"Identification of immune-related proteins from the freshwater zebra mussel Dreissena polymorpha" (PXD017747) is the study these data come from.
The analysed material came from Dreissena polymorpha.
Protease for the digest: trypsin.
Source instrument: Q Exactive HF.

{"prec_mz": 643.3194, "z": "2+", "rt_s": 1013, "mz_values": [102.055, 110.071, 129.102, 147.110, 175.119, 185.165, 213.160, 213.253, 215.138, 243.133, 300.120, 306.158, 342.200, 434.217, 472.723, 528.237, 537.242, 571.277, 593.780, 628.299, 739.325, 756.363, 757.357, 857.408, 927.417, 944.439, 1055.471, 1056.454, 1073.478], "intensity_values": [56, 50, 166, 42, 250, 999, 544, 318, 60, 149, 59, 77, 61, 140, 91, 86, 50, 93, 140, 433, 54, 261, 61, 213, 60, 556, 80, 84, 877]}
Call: VLESTQGHQMR (99%)
Modified residues: none; Formula: C52H88N18O18S; Intensity explained: 89%; Backbone bonds with an ion: 10 of 10; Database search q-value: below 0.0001; Source protein: Coactosin-like protein (DPMN_149713, A0A9D4J1C8); Species: Dreissena polymorpha; Neutral mass: 1284.624 Da; Residues whose order the peaks leave open: none
Assigned peaks:
| m/z | ion |
|---|---|
| 185.165 | a2+ |
| 1073.478 | y9+ |
| 944.439 | y8+ |
| 213.160 | b2+ |
| 628.299 | y5+ |
| 756.363 | y6+ |
| 175.119 | y1+ |
| 857.408 | y7+ |
| 243.133 | int. LE |
| 434.217 | y3+ |
| 593.780 | y10++ |
| 571.277 | y4+ |
| 472.723 | y8++ |
| 528.237 | y9-H2O++ |
| 1056.454 | y9-NH3+ |
| 1055.471 | y9-H2O+ |
| 306.158 | y2+ |
| 342.200 | b3+ |
| 927.417 | y8-NH3+ |
| 215.138 | int. LE-CO |
| 102.055 | Imm-E |
| 739.325 | y6-NH3+ |
| 110.071 | Imm-H |
| 537.242 | y9++ |